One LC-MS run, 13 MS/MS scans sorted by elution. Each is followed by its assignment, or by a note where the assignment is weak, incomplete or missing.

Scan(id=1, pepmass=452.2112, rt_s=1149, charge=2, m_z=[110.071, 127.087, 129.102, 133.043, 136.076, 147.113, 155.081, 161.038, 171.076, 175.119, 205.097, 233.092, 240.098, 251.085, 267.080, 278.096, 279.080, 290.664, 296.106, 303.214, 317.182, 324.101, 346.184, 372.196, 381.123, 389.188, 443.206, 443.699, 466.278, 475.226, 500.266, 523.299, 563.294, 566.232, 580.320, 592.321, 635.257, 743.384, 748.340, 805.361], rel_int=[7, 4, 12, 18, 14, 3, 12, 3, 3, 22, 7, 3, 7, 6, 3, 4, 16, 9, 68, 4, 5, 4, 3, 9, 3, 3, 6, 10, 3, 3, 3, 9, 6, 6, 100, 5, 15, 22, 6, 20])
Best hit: C[Carbamidomethyl]YGGYKR, 99%
Fragment annotation: 133.043 a1 | 136.076 imm Y | 175.119 y1 | 290.664 y5²⁺ | 296.106 a2 | 303.214 y2 | 324.101 b2 | 372.196 y6²⁺ | 381.123 b3 | 443.206 p-H2O²⁺ | 443.699 p-NH3²⁺ | 466.278 y3 | 523.299 y4 | 563.294 y5-NH3 | 580.320 y5 | 743.384 y6

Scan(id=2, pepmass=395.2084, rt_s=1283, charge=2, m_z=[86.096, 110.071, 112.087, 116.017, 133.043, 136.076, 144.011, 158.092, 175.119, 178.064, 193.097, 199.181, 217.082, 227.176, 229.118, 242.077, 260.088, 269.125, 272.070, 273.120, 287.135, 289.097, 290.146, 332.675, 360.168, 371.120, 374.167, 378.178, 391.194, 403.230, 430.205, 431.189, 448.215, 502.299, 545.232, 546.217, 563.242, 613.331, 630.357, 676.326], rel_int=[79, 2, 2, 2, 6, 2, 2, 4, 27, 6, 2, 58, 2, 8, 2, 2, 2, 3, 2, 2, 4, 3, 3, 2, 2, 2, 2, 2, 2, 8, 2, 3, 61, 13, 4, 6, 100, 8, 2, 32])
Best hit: LLDGSER, 99%
Fragment annotation: 86.096 imm L/I | 112.087 imm R-NH3 | 158.092 y1-NH3 | 175.119 y1 | 199.181 a2 | 217.082 SE internal | 227.176 b2 | 229.118 LD internal | 242.077 DGS-H2O internal | 260.088 DGS internal | 273.120 y5-H2O²⁺ | 287.135 y2-NH3 | 374.167 y3-NH3 | 391.194 y3 | 430.205 y4-H2O | 431.189 y4-NH3 | 448.215 y4 | 545.232 y5-H2O | 546.217 y5-NH3 | 563.242 y5 | 676.326 y6

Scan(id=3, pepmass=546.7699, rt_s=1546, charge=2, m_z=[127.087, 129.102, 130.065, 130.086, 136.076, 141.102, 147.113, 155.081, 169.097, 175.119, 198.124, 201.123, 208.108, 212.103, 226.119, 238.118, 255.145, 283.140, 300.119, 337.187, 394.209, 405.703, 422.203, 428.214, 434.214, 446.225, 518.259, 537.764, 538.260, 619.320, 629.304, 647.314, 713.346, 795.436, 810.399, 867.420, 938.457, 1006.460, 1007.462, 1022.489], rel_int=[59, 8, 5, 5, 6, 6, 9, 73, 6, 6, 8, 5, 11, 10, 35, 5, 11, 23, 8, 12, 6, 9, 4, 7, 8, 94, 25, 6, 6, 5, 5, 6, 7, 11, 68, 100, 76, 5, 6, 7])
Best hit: no reliable match

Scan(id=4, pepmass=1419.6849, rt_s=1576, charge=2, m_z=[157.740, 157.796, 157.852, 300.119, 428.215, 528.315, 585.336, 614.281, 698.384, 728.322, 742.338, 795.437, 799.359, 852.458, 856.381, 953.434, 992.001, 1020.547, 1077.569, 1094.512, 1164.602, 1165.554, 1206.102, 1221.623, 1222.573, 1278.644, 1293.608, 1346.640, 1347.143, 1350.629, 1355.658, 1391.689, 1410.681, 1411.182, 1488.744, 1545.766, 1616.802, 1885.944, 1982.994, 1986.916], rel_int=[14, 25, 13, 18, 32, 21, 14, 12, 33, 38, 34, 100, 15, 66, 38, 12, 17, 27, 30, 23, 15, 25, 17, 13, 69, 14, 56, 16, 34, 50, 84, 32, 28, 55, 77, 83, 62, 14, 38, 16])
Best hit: GAP[Oxidation]GEKGEGGPP[Oxidation]GVAGPP[Oxidation]GGSGPAGPP[Oxidation]GPQGVK, 70%
Fragment annotation: 300.119 P[Oxidation]GE internal | 428.215 P[Oxidation]GEK internal | 528.315 y5 | 585.336 y6 | 614.281 P[Oxidation]GEKGE internal | 698.384 y7 | 742.338 b8 | 795.437 y8 | 799.359 b9 | 852.458 y9 | 856.381 b10 | 953.434 b11 | 992.001 y23²⁺ | 1020.547 y11 | 1077.569 y12 | 1164.602 y13 | 1206.102 y28²⁺ | 1221.623 y14 | 1222.573 b14 | 1278.644 y15 | 1293.608 b15 | 1346.640 b32²⁺ | 1347.143 y31-NH3²⁺ | 1350.629 b16 | 1355.658 y31²⁺ | 1391.689 y16 | 1410.681 p-H2O²⁺ | 1411.182 p-NH3²⁺ | 1488.744 y17 | 1545.766 y18 | 1616.802 y19 | 1885.944 y22 | 1982.994 y23 | 1986.916 b24

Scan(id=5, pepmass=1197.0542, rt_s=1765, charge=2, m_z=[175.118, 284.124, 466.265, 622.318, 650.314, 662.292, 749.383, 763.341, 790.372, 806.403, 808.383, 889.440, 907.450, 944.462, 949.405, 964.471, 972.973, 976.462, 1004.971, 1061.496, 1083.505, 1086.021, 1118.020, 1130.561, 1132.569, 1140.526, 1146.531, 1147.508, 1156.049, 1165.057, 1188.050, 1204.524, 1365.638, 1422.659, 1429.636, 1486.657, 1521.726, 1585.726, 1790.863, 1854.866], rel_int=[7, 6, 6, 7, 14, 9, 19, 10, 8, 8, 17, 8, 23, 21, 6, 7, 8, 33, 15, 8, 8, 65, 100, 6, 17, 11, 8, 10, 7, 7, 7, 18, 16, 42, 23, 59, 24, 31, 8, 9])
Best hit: TGP[Oxidation]P[Oxidation]GPP[Oxidation]GVVGPQGPTGETGPM[Oxidation]GER, 50%; alternatively TGP[Oxidation]P[Oxidation]GPP[Oxidation]GVVGPQGPTGETGP[Oxidation]MGER, 25%
Fragment annotation (top candidate): 175.118 y1 | 284.124 GP[Oxidation]P[Oxidation] internal | 466.265 PP[Oxidation]GVV internal | 662.292 y6 | 763.341 y7 | 790.372 b9-H2O | 808.383 b9 | 889.440 b10-H2O | 907.450 b10 | 944.462 y20-CH4SO²⁺ | 949.405 y9 | 964.471 b11 | 972.973 y21-CH4SO²⁺ | 976.462 y20²⁺ | 1004.971 y21²⁺ | 1061.496 y22²⁺ | 1083.505 y11-CH4SO | 1086.021 y23-CH4SO²⁺ | 1118.020 y23²⁺ | 1140.526 y12-CH4SO | 1146.531 y24²⁺ | 1147.508 y11 | 1165.057 p-CH4SO²⁺ | 1188.050 p-H2O²⁺ | 1204.524 y12 | 1365.638 y14-CH4SO | 1422.659 y15-CH4SO | 1429.636 y14 | 1486.657 y15 | 1521.726 y16-CH4SO | 1585.726 y16 | 1790.863 y19-CH4SO | 1854.866 y19

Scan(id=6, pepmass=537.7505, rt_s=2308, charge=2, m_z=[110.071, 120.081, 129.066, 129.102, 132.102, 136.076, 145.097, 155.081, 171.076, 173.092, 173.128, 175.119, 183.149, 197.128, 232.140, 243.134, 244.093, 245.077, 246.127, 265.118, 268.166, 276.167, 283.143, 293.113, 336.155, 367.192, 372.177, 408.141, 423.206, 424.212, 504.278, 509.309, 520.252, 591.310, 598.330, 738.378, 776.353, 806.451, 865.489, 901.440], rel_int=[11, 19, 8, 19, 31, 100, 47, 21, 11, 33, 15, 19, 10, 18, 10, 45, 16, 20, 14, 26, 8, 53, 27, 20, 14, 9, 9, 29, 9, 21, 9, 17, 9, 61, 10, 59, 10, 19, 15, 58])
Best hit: GADQAELEEI, 50%
Fragment annotation: 129.066 b2 | 132.102 y1 | 243.134 y2-H2O | 244.093 b3 | 372.177 y3-H2O

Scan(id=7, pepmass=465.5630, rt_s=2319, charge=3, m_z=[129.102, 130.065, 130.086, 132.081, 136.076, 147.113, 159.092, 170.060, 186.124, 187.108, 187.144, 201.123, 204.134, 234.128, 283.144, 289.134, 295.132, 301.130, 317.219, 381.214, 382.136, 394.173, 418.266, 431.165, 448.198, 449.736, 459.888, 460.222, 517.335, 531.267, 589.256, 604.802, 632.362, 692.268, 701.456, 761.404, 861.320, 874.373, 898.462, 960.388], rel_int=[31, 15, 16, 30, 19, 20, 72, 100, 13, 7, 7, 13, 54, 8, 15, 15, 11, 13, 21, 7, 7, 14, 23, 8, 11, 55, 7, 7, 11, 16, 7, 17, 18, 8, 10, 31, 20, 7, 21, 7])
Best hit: WFYHEDVTLGK, 99%
Fragment annotation: 129.102 y1-H2O | 130.086 y1-NH3 | 136.076 imm Y | 147.113 y1 | 159.092 imm W | 186.124 y2-H2O | 187.108 y2-NH3 | 201.123 y4-NH3²⁺ | 204.134 y2 | 301.130 YH internal | 317.219 y3 | 382.136 HED internal | 418.266 y4 | 448.198 FYH internal | 449.736 y8²⁺ | 459.888 p-NH3³⁺ | 460.222 p-NH3³⁺ iso1 | 517.335 y5 | 531.267 y9²⁺ | 604.802 y10²⁺ | 632.362 y6 | 761.404 y7 | 898.462 y8

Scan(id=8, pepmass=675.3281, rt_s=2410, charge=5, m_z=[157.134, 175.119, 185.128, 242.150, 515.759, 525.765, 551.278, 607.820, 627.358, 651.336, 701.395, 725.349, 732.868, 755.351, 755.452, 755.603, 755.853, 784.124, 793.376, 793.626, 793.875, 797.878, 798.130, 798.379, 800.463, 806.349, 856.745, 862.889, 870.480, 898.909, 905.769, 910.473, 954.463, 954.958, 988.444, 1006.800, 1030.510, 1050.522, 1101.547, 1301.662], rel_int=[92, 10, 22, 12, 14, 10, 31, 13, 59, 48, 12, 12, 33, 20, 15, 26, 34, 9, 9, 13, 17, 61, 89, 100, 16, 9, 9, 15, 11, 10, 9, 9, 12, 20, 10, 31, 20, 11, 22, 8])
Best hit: AIGIGDMFHEKHESENLYSIAC[Carbamidomethyl]DKPQQVR, 99%
Fragment annotation: 157.134 a2 | 175.119 y1 | 185.128 b2 | 242.150 b3 | 515.759 y8²⁺ | 551.278 y9²⁺ | 607.820 y10²⁺ | 627.358 y5 | 651.336 y11²⁺ | 725.349 y18³⁺ | 732.868 y12²⁺ | 755.452 y6 | 856.745 y21³⁺ | 870.480 y7 | 905.769 y22³⁺ | 954.463 y16²⁺ | 954.958 b17²⁺ | 1006.800 y25³⁺ | 1030.510 y8 | 1101.547 y9 | 1301.662 y11

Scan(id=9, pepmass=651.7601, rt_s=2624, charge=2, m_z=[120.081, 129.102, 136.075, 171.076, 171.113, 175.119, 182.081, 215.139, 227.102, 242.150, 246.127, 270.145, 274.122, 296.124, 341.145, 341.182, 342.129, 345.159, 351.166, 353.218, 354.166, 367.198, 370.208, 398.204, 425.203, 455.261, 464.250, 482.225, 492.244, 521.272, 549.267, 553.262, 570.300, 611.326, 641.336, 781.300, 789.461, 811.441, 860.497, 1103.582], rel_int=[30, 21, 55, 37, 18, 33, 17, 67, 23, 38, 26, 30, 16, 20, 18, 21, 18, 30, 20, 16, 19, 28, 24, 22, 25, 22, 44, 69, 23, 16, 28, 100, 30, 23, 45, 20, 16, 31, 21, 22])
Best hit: C[Carbamidomethyl]LAFEC[Carbamidomethyl]PENY, 75%
Fragment annotation: 120.081 imm F | 136.075 imm Y | 182.081 y1 | 246.127 a2 | 274.122 b2 | 296.124 y2 | 345.159 b3 | 781.300 b6

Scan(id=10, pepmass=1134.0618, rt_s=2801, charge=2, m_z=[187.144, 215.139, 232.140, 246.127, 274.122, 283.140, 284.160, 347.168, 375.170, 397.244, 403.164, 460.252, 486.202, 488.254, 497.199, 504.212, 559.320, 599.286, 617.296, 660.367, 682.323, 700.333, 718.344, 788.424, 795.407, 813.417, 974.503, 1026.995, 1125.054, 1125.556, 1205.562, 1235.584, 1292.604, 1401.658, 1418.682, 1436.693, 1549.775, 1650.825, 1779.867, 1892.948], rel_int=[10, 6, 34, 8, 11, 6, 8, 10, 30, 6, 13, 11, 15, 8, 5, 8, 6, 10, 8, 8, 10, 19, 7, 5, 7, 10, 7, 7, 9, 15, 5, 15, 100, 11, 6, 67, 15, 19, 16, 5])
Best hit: no confident match

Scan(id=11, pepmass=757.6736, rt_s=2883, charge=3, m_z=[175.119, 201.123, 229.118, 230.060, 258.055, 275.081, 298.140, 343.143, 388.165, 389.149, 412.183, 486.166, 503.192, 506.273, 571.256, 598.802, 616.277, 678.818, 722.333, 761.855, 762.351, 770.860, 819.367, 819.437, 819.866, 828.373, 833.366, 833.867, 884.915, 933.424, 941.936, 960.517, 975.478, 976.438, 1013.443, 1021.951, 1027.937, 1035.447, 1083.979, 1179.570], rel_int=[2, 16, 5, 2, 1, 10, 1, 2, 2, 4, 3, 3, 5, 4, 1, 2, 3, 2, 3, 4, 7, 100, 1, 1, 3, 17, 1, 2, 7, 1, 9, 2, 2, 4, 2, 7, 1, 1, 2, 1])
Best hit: DIC[Carbamidomethyl]NIDPSC[Carbamidomethyl]GFGSWRPSFR, 99%
Fragment annotation: 175.119 y1 | 201.123 a2 | 229.118 b2 | 275.081 C[Carbamidomethyl]N internal | 388.165 IC[Carbamidomethyl]N internal | 389.149 b3 | 486.166 b4-NH3 | 503.192 b4 | 506.273 y4 | 598.802 y10²⁺ | 616.277 b5 | 678.818 y11²⁺ | 722.333 y12²⁺ | 761.855 y13-H2O²⁺ | 762.351 y13-NH3²⁺ | 770.860 y13²⁺ | 819.367 y14-H2O²⁺ | 819.866 y14-NH3²⁺ | 828.373 y14²⁺ | 884.915 y15²⁺ | 933.424 y16-NH3²⁺ | 941.936 y16²⁺ | 975.478 y8-NH3 | 1013.443 y17-NH3²⁺ | 1021.951 y17²⁺ | 1179.570 y10-NH3

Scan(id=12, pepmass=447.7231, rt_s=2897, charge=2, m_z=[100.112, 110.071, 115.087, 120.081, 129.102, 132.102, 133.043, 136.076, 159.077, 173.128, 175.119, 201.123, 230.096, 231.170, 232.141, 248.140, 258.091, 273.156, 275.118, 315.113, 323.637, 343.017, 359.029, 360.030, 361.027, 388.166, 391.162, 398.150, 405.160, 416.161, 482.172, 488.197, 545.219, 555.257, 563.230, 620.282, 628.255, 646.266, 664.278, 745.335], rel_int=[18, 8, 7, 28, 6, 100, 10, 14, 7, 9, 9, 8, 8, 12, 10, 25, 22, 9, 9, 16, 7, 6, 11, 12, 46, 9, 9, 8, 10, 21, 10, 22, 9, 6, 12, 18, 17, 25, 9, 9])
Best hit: TGPC[Carbamidomethyl]FTVI, 99%
Fragment annotation: 120.081 imm F | 132.102 y1 | 133.043 imm C(cam) | 159.077 b2 | 231.170 y2 | 315.113 GPC[Carbamidomethyl] internal | 388.166 a4 | 398.150 b4-H2O | 405.160 PC[Carbamidomethyl]F internal | 416.161 b4 | 545.219 b5-H2O | 563.230 b5 | 646.266 b6-H2O | 664.278 b6 | 745.335 b7-H2O

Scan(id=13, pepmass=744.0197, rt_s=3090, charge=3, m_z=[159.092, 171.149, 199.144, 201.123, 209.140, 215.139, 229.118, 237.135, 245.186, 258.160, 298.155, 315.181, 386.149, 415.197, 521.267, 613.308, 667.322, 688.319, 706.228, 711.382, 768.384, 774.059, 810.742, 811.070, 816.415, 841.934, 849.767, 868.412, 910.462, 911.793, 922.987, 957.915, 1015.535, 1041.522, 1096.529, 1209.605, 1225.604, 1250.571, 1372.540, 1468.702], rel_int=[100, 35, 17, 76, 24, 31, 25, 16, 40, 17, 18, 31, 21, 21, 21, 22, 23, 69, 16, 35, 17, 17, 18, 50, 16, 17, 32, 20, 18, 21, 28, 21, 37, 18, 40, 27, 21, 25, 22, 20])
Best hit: DIWKPAPC[Carbamidomethyl]QIC[Carbamidomethyl]VC[Carbamidomethyl]DNGAIL, 90%
Fragment annotation: 159.092 imm W | 201.123 a2 | 229.118 b2 | 245.186 y2 | 386.149 PC[Carbamidomethyl]Q internal | 415.197 b3 | 667.322 PAPC[Carbamidomethyl]QI internal | 711.382 b6 | 957.915 b16²⁺ | 1096.529 b9 | 1209.605 b10 | 1468.702 b12

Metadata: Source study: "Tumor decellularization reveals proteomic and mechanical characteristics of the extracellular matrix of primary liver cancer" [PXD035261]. In terms of species, the sample is from Homo sapiens. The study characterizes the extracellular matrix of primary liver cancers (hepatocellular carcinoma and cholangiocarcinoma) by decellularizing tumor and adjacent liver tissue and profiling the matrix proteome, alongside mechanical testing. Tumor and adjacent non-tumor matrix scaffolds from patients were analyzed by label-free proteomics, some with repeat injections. Digestion of the proteins employed trypsin. These are HCD spectra acquired on Orbitrap Fusion Lumos.